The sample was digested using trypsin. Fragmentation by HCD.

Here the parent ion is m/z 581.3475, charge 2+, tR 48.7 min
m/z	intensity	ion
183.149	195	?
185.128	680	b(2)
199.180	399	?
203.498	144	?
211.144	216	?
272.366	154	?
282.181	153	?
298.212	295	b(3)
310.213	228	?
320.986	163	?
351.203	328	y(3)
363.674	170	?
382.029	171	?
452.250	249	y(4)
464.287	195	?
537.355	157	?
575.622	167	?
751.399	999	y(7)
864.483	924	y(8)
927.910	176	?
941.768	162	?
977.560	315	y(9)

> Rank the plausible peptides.
ALLIGELTFGK [99%]

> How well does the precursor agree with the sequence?
The calculated m/z comes out at 581.3475, for an error of -0.1 ppm.